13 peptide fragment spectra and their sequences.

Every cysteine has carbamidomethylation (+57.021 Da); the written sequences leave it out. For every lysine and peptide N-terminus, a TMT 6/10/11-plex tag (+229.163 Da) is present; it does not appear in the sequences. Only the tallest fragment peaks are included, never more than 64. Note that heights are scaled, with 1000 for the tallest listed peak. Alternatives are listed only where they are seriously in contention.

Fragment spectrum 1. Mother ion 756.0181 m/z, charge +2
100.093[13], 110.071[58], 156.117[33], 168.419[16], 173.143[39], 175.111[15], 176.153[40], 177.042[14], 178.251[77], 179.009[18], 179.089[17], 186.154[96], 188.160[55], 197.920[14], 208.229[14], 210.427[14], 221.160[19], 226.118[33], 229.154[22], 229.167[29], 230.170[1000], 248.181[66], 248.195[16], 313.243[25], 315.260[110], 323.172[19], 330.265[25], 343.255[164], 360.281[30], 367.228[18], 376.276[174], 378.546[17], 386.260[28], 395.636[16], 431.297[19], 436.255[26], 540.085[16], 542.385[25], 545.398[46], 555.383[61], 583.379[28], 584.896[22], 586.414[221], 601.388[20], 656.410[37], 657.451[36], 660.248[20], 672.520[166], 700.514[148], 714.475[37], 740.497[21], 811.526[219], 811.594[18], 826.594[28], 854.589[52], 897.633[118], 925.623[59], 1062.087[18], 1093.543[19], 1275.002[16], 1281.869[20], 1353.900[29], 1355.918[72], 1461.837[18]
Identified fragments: y1 at 376.276, y3 at 586.414, y4 at 657.451, y5 at 714.475, y6 at 811.526, y7 2+ at 584.896, b1 at 343.255, b2 at 700.514, b4 at 854.589, b5 at 925.623, a1 at 315.260, a2 at 672.520, a4 at 826.594, a5 at 897.633, internal PGA at 226.118, internal PGAP at 323.172, internal PGAPL at 436.255, internal KPGA at 583.379, intact tag at 230.170
Candidate: LKPGAPLK (85%); anything else (15%)
Bond coverage: 6 of 7; Residues whose order the peaks leave open: P6-L7

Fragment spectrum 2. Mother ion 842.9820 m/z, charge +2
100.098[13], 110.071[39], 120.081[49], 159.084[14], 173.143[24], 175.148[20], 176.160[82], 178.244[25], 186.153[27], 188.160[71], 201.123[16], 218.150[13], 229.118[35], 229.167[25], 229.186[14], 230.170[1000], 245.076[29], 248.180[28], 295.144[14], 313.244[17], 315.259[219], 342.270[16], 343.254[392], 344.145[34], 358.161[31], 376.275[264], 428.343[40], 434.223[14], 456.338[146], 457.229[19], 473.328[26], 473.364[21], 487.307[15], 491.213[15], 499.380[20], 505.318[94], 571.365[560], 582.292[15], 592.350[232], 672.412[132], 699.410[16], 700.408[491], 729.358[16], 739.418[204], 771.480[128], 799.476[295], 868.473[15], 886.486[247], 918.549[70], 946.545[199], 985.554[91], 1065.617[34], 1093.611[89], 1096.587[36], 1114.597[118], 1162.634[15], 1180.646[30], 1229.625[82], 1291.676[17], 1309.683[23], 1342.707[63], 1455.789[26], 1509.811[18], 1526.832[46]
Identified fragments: y1 at 376.275, y2 at 505.318, y3 at 592.350, y4 at 739.418, y5 at 886.486, y6 at 985.554, y7 at 1114.597, y8 at 1229.625, y9 at 1342.707, b1 at 343.254, b2 at 456.338, b3 at 571.365, b4 at 700.408, b5 at 799.476, b6 at 946.545, b7 at 1093.611, b8 at 1180.646, b9 at 1309.683, y2-H2O at 487.307, y5-H2O at 868.473, y7-H2O at 1096.587, b8-H2O at 1162.634, b9-H2O at 1291.676, a1 at 315.259, a2 at 428.343, a4 at 672.412, a5 at 771.480, a6 at 918.549, a7 at 1065.617, internal LD-CO at 201.123, internal LD at 229.118, internal DE at 245.076, internal FF at 295.144, internal DEV at 344.145, internal LDE at 358.161, internal LDEV at 457.229, internal DEVF at 491.213, immonium F at 120.081, intact tag at 230.170
Candidate: LLDEVFFSEK (99%)
Bond coverage: 9 of 9; From protein: Proteasome subunit alpha type-4 (PSMA4, P25789); Taxon: Homo sapiens; Residues whose order the peaks leave open: none

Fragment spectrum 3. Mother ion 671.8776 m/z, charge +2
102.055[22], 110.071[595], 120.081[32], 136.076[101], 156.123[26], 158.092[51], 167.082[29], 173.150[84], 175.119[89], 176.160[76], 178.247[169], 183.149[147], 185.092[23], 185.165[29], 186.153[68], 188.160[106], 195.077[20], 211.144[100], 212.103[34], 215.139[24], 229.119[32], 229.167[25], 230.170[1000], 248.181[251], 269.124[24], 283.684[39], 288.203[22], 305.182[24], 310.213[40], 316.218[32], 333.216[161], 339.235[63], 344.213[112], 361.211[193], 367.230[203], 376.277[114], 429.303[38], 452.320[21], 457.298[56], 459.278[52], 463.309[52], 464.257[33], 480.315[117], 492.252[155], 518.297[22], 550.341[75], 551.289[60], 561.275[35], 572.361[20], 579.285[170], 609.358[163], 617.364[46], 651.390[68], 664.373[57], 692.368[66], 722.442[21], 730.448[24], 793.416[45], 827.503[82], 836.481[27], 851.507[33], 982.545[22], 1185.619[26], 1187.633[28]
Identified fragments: y1 at 376.277, y2 at 463.309, y3 at 550.341, y4 at 651.390, y6 at 851.507, y7 at 982.545, b1 at 361.211, b2 at 492.252, b3 at 579.285, b4 at 692.368, b5 at 793.416, b3-H2O at 561.275, a1 at 333.216, a2 at 464.257, a3 at 551.289, a4 at 664.373, intact tag at 230.170
Candidate: MMSLTSSK (99%)
Bond coverage: 7 of 7; From protein: Serine protease HTRA1 (HTRA1, Q92743); Taxon: Homo sapiens; Residues whose order the peaks leave open: none

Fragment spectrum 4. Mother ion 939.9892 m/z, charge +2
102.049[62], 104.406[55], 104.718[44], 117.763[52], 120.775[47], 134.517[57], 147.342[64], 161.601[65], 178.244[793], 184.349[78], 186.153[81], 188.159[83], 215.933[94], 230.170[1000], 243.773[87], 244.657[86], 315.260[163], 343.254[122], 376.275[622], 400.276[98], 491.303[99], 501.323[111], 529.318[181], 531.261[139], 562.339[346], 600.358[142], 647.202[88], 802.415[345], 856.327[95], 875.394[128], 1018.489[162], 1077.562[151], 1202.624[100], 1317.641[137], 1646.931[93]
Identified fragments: y1 at 376.275, y2 at 491.303, y3 at 562.339, y8 at 1077.562, b1 at 343.254, b2 at 400.276, b3 at 529.318, b4 at 600.358, b6 at 802.415, b8 at 1018.489, b11 at 1317.641, a1 at 315.260, a3 at 501.323, intact tag at 230.170
Candidate: LGEASDSELADADK (99%)
Bond coverage: 9 of 13; From protein: Centrosomal protein of 170 kDa (CEP170, Q5SW79); Taxon: Homo sapiens; Residues whose order the peaks leave open: S5-D6, S7-E8, L9-D11

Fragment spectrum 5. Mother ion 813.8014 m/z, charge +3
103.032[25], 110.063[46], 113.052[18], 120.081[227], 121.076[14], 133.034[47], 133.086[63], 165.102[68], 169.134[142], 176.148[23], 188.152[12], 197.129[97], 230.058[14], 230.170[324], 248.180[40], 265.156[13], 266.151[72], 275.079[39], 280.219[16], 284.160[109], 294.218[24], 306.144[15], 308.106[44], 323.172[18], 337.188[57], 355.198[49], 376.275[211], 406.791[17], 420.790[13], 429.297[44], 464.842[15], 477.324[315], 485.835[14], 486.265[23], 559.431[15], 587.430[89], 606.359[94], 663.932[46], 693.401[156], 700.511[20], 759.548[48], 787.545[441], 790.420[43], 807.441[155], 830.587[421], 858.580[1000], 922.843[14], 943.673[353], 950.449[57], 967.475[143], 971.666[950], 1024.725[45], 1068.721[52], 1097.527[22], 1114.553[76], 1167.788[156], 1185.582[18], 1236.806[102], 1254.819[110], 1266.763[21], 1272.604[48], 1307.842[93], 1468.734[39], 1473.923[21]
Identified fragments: y1 at 376.275, y2 at 477.324, y3 at 606.359, y4 at 693.401, y5 at 807.441, y6 at 967.475, y7 at 1114.553, y8 at 1185.582, y9 at 1272.604, y11 at 1468.734, b1 at 587.430, b1 2+ at 294.218, b2 at 700.511, b3 at 787.545, b4 at 858.580, b5 at 971.666, b6 at 1068.721, b7 at 1167.788, b8 at 1254.819, y5-NH3 at 790.420, y6-NH3 at 950.449, y7-NH3 at 1097.527, b4-H2O 2+ at 420.790, b8-H2O at 1236.806, b9-H2O at 1307.842, a1 at 559.431, a3 at 759.548, a4 at 830.587, a5 at 943.673, internal PV-CO at 169.134, internal PV at 197.129, internal PVS-H2O at 266.151, internal CN at 275.079, internal PVS at 284.160, internal SAF at 306.144, internal FC at 308.106, internal PVSA at 355.198, immonium F at 120.081, intact tag at 230.170
Candidate: KLSAIPVSAFCNSETK (99%)
Bond coverage: 15 of 15; From protein: Kynurenine--oxoglutarate transaminase 3 (KYAT3, Q6YP21); Taxon: Homo sapiens; Residues whose order the peaks leave open: none

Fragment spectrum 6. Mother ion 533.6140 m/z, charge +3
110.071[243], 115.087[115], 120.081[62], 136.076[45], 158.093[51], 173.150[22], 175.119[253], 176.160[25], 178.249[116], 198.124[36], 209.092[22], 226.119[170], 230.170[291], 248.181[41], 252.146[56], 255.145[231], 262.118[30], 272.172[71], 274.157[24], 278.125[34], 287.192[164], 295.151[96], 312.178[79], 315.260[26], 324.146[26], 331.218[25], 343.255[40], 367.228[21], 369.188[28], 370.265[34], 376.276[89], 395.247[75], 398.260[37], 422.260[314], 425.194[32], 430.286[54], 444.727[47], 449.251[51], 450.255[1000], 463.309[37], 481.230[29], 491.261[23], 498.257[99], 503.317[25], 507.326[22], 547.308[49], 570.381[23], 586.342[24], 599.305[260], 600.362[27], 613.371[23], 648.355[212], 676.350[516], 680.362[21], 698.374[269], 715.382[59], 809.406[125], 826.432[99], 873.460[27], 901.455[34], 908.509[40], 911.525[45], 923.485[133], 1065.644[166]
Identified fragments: y1 at 175.119, y2 at 312.178, y3 at 498.257, y4 at 599.305, y5 at 698.374, y6 at 826.432, y7 at 923.485, b1 at 287.192, b2 at 450.255, b3 at 547.308, b4 at 676.350, b6 at 901.455, y1-NH3 at 158.093, y2-NH3 at 295.151, y3-NH3 at 481.230, y5-H2O at 680.362, y6-NH3 at 809.406, a2 at 422.260, a4 at 648.355, internal PQ-CO at 198.124, internal PQ at 226.119, internal WH at 324.146, internal TWH at 425.194, immonium H at 110.071, immonium Y at 136.076, intact tag at 230.170
Candidate: GYPEPQVTWHR (99%)
Bond coverage: 10 of 10; From protein: Myosin light chain kinase, smooth muscle (MYLK, Q15746); Taxon: Homo sapiens; Residues whose order the peaks leave open: none

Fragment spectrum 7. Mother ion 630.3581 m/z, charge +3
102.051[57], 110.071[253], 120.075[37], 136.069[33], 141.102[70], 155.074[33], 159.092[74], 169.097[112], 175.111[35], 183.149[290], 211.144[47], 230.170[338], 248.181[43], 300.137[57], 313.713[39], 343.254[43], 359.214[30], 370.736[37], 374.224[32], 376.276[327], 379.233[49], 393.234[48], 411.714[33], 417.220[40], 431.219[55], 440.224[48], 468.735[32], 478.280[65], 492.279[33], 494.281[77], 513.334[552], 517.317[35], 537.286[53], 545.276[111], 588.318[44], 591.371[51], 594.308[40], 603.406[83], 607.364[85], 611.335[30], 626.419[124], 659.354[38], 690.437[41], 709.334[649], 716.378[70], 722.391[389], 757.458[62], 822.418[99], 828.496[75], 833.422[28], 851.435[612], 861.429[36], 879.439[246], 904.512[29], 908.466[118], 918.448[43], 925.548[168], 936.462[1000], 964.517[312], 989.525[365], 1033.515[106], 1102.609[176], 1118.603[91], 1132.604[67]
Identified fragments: y1 at 376.276, y2 at 513.334, y3 at 626.419, y3 2+ at 313.713, y4 at 757.458, y4 2+ at 379.233, y5 at 828.496, y6 at 925.548, b1 at 393.234, b2 at 494.281, b3 at 607.364, b4 at 722.391, b5 at 851.435, b6 at 964.517, b8 at 1132.604, b5-H2O at 833.422, internal PAM at 300.137, immonium H at 110.071, intact tag at 230.170
Candidate: YTLDELPAMLHK (99%)
Bond coverage: 11 of 11; From protein: Lysine-specific demethylase 5C (KDM5C, P41229); Taxon: Homo sapiens; Residues whose order the peaks leave open: none

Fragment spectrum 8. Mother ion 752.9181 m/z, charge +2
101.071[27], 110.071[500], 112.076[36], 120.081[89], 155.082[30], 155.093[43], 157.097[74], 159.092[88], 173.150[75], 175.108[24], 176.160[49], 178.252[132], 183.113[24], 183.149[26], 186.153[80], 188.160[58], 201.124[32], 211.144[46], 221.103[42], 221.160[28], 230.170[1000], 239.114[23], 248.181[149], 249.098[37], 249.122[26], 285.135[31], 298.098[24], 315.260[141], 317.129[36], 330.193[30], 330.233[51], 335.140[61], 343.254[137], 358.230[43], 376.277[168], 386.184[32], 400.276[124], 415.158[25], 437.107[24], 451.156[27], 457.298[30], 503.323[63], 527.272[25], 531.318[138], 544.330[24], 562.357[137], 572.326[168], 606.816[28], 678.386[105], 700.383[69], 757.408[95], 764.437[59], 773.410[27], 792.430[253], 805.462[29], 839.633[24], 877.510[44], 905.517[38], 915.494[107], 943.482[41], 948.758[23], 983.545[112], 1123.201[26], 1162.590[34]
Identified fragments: y1 at 376.277, y2 at 562.357, y4 at 805.462, y8 at 1162.590, b1 at 343.254, b2 at 400.276, b3 at 457.298, b4 at 572.326, b5 at 700.383, b6 at 757.408, b7 at 943.482, a1 at 315.260, a4 at 544.330, a7 at 915.494, immonium Q at 101.071, immonium W at 159.092, intact tag at 230.170
Candidate: IGGDQGWWK (99%)
Bond coverage: 8 of 8; From protein: Guanine nucleotide exchange factor VAV2 (VAV2, P52735); Taxon: Homo sapiens; Residues whose order the peaks leave open: none

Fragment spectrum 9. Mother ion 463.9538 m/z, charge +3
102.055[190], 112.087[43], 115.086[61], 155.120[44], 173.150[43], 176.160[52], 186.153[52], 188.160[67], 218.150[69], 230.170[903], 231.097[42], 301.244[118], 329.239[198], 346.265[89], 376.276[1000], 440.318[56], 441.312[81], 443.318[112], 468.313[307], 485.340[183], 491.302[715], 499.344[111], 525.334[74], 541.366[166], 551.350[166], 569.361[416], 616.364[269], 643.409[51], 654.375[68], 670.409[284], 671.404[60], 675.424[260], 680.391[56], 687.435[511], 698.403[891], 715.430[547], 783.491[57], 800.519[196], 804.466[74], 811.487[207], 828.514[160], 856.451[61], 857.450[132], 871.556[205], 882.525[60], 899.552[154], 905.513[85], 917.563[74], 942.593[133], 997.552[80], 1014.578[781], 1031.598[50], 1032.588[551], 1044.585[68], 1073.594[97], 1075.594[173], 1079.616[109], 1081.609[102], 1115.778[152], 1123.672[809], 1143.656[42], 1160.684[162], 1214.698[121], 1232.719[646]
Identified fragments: y1 at 376.276, y2 at 491.302, y4 at 675.424, y5 at 804.466, y6 at 905.513, b1 at 329.239, b2 at 485.340, b4 at 715.430, b5 at 828.514, b6 at 899.552, b7 at 1014.578, y7-NH3 at 1044.585, b2-NH3 at 468.313, b3-NH3 at 569.361, b4-NH3 at 698.403, b5-NH3 at 811.487, b6-NH3 at 882.525, b7-NH3 at 997.552, a1 at 301.244, a4 at 687.435, a5 at 800.519, a6 at 871.556, internal TE at 231.097, immonium E at 102.055, immonium R-NH3 at 112.087, intact tag at 230.170
Candidate: VRTELADK (99%)
Bond coverage: 7 of 7; From protein: Myosin-9 (MYH9, P35579); Taxon: Homo sapiens; Residues whose order the peaks leave open: none

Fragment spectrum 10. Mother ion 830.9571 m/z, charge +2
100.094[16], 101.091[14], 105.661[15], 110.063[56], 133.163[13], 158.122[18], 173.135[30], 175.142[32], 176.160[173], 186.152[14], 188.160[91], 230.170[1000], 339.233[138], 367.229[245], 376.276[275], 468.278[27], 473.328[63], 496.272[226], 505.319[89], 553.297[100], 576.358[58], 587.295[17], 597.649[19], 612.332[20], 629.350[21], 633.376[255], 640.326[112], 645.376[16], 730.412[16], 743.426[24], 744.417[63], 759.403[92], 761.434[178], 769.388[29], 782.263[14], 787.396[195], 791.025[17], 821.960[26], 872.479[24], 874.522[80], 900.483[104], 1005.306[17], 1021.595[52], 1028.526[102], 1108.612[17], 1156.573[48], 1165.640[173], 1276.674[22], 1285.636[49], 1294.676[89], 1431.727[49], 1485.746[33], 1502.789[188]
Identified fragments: y1 at 376.276, y2 at 505.319, y3 at 576.358, y4 at 633.376, y5 at 761.434, y6 at 874.522, y7 at 1021.595, y8 at 1108.612, y9 at 1165.640, y10 at 1294.676, b1 at 367.229, b2 at 496.272, b3 at 553.297, b4 at 640.326, b5 at 787.396, b6 at 900.483, b7 at 1028.526, b10 at 1285.636, y5-H2O at 743.426, y5-NH3 at 744.417, y10-H2O at 1276.674, b5-H2O at 769.388, a1 at 339.233, a2 at 468.278, a4 at 612.332, a5 at 759.403, a6 at 872.479, p-H2O 2+ at 821.960, intact tag at 230.170
Candidate: HEGSFIQGAEK (99%)
Bond coverage: 10 of 10; From protein: Complement component C6 (C6, P13671); Taxon: Homo sapiens; Residues whose order the peaks leave open: none

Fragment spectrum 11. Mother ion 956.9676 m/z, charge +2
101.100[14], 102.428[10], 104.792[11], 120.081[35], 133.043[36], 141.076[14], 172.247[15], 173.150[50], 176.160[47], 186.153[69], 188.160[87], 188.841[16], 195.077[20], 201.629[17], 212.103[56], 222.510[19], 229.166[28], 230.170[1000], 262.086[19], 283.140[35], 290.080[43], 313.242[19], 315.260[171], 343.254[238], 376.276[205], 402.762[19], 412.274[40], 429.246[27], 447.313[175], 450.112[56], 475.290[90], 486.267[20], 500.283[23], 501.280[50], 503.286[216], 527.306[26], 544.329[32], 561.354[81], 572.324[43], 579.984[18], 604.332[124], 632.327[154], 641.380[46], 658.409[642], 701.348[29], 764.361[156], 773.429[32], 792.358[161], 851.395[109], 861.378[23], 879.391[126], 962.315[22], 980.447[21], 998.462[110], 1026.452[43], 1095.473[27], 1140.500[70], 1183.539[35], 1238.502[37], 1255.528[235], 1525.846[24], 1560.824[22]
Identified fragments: y1 at 376.276, y2 at 447.313, y3 at 561.354, y4 at 658.409, y5 at 773.429, b1 at 343.254, b2 at 503.286, b3 at 632.327, b4 at 792.358, b5 at 879.391, b6 at 1026.452, b7 at 1140.500, b8 at 1255.528, y3-NH3 at 544.329, y4-NH3 at 641.380, b5-H2O at 861.378, b8-NH3 at 1238.502, a1 at 315.260, a2 at 475.290, a3 at 604.332, a4 at 764.361, a5 at 851.395, a6 at 998.462, internal PN at 212.103, internal CE-CO at 262.086, internal PNA at 283.140, internal CE at 290.080, internal CEC at 450.112, immonium F at 120.081, immonium C(cam) at 133.043, intact tag at 230.170
Candidate: LCECSFNDPNAK (99%)
Bond coverage: 11 of 11; From protein: Zinc finger RNA-binding protein (ZFR, Q96KR1); Taxon: Homo sapiens; Residues whose order the peaks leave open: none

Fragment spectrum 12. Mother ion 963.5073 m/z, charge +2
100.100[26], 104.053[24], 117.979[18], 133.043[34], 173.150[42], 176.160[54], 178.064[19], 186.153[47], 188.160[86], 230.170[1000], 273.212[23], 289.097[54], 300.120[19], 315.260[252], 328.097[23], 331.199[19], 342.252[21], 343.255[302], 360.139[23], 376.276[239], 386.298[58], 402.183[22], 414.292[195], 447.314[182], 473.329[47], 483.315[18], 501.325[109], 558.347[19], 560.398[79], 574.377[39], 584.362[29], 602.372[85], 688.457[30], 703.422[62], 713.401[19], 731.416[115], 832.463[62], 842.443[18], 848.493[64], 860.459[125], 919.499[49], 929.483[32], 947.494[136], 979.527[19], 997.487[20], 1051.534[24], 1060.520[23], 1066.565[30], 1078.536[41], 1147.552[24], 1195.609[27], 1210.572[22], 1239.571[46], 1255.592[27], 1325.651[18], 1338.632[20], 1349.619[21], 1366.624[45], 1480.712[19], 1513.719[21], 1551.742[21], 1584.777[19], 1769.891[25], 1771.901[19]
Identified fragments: y1 at 376.276, y2 at 447.314, y3 at 560.398, y4 at 688.457, y5 at 848.493, y6 at 979.527, y7 at 1066.565, y8 at 1195.609, b1 at 343.255, b2 at 414.292, b3 at 501.325, b4 at 602.372, b5 at 731.416, b6 at 860.459, b7 at 947.494, b8 at 1078.536, b10 at 1366.624, b3-H2O at 483.315, b4-H2O at 584.362, b5-H2O at 713.401, b6-H2O at 842.443, b7-H2O at 929.483, b8-H2O at 1060.520, a1 at 315.260, a2 at 386.298, a3 at 473.329, a4 at 574.377, a5 at 703.422, a6 at 832.463, a7 at 919.499, a10 at 1338.632, internal CQ at 289.097, internal TEE at 360.139, internal CQL at 402.183, immonium M at 104.053, immonium C(cam) at 133.043, intact tag at 230.170
Candidate: LASTEESMCQLAK (99%)
Bond coverage: 12 of 12; From protein: Huntingtin-interacting protein 1 (HIP1, O00291); Taxon: Homo sapiens; Residues whose order the peaks leave open: none

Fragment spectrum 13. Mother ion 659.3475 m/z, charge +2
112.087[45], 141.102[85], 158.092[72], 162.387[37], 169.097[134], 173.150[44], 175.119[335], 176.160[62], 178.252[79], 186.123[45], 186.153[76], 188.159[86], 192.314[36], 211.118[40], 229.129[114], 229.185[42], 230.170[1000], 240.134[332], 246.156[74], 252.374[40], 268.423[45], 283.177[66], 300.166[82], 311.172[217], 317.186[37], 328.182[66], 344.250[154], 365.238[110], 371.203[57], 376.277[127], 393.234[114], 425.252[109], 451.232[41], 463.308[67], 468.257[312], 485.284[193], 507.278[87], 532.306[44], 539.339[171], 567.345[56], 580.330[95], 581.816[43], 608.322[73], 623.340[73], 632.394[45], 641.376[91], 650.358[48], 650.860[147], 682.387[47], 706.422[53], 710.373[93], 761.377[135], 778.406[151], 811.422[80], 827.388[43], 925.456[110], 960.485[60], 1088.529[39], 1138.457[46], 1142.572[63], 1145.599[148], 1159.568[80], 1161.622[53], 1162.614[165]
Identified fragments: y1 at 376.277, y2 at 463.308, y3 at 623.340, y4 at 710.373, y5 at 811.422, y6 at 925.456, b1 at 393.234, b2 at 507.278, b3 at 608.322, a1 at 365.238, a3 at 580.330, intact tag at 230.170
Candidate: YNTSCSK (90%)
Bond coverage: 6 of 6; From protein: Zinc finger protein 280D (ZNF280D, Q6N043); Taxon: Homo sapiens; Residues whose order the peaks leave open: none

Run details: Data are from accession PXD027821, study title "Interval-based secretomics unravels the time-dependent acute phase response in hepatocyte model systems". Source species: Homo sapiens. Peptides were generated by digestion with trypsin. The data come from Q Exactive.